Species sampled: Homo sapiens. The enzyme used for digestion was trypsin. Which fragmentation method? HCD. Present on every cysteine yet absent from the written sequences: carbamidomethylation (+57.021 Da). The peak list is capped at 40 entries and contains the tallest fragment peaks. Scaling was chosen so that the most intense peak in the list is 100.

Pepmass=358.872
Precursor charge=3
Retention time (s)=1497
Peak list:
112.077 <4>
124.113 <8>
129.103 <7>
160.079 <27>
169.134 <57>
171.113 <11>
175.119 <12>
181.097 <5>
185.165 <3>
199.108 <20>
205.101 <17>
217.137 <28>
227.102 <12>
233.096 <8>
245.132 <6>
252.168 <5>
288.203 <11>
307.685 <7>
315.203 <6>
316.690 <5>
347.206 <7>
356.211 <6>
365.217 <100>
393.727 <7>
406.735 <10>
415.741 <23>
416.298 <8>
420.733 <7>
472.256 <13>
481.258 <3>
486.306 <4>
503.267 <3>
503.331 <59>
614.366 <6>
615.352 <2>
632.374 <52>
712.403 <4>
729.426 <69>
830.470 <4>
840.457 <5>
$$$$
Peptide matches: {"LMTPESKIR": 0.99}
Molecular formula: C46H83N13O14S
Calculated mass: 1073.5903 Da
Bond coverage: 8 of 8
Protein match: Ethylmalonyl-CoA decarboxylase (ECHDC1, Q9NTX5)
Measured neutral mass: 1073.594 Da
Identified fragments: int(TP-28) at 171.113, y1 at 175.119, int(TP-18) at 181.097, int(TP) at 199.108, int(MT-28) at 205.101, a2 at 217.137, int(PE) at 227.102, int(MT) at 233.096, b2 at 245.132, y4^2 at 252.168, y2 at 288.203, y5-18^2 at 307.685, y5^2 at 316.690, y6-18^2 at 356.211, y6^2 at 365.217, y7-18^2 at 406.735, y7^2 at 415.741, y3 at 416.298, y8-18^2 at 472.256, y8^2 at 481.258, y4-17 at 486.306, y4 at 503.331, y5-18 at 614.366, y5-17 at 615.352, y5 at 632.374, y6-17 at 712.403, y6 at 729.426, y7 at 830.470